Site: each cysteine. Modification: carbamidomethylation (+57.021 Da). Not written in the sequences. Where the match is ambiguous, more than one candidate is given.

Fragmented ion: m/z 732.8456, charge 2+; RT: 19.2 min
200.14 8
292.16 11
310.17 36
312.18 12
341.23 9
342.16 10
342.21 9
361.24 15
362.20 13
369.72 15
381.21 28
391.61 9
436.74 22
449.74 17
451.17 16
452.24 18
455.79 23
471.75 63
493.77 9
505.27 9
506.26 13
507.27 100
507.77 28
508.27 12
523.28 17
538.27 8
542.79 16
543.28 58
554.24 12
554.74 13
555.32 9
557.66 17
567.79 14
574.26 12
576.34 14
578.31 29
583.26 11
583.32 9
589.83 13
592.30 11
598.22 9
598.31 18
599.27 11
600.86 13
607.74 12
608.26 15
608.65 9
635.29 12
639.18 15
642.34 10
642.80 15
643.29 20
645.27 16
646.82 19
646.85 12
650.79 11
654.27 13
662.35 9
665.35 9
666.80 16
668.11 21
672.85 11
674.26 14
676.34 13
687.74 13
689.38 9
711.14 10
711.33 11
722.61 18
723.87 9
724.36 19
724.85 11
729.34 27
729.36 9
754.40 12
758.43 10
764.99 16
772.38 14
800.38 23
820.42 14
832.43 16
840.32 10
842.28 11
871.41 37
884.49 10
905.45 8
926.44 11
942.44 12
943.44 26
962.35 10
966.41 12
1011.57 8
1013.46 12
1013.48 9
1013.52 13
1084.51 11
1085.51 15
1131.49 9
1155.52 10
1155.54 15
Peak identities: 310.17 -> y2, 381.21 -> y3, 452.24 -> y4, 523.28 -> y5, 665.35 -> y7, 729.34 -> b8, 800.38 -> b9, 871.41 -> b10, 942.44 -> b11, 471.75 -> b11(2+), 1013.52 -> b12, 507.27 -> b12(2+), 1084.51 -> b13, 1155.54 -> b14, 292.16 -> y2-18, 505.27 -> y5-18, 506.26 -> y5-17, 576.34 -> y6-18, 711.33 -> b8-18, 723.87 -> precursor-18(2+)
Likeliest peptide: GFTHSGAAAAAAAAQY (firm)
Mods: none | Elemental formula: C64H93N19O21 | Precursor error: -1.8 ppm | From protein: Zinc finger RNA-binding protein (ZFR, Q96KR1) | Taxon: Homo sapiens | Precursor neutral mass: 1463.677 Da

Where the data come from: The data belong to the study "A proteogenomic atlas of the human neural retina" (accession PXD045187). The sample material stems from Homo sapiens. The digestion used chymotrypsin. The peptides were measured on timsTOF Pro 2. The fragment scans are low resolution (about ±0.5 m/z).